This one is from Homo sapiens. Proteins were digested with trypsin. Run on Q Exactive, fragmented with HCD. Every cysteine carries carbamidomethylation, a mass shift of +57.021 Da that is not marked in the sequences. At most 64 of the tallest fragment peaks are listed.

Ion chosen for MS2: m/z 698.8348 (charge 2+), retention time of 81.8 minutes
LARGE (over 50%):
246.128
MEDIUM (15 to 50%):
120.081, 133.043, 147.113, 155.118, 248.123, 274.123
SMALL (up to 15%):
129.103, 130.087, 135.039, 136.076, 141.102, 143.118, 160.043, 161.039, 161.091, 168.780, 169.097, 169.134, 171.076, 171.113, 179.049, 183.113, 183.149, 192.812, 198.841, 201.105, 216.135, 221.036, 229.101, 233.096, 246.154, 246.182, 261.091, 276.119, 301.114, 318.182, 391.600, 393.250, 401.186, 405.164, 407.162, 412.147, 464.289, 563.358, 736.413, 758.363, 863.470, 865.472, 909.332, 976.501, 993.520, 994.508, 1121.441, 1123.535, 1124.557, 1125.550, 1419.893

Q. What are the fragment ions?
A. 147.113 y(1) | 246.182 y(2) | 393.250 y(3) | 464.289 y(4) | 563.358 y(5) | 863.470 y(9) | 274.123 b(2) | 405.164 b(3) | 129.103 y(1)-H2O | 130.087 y(1)-NH3 | 133.043 a(1) | 246.128 a(2) | 143.118 internal VA-CO | 171.113 internal VA | 233.096 internal ME-CO | 261.091 internal ME | 301.114 internal GAGD | 318.182 internal VAF | 120.081 immonium F

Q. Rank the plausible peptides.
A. CLMEGAGDVAFVK
Certainty: 0.99

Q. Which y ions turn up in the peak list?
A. y1, y2, y3, y4, y5 and y9.

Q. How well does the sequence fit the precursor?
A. Since the calculated m/z is 698.8336, the error works out to +1.7 ppm.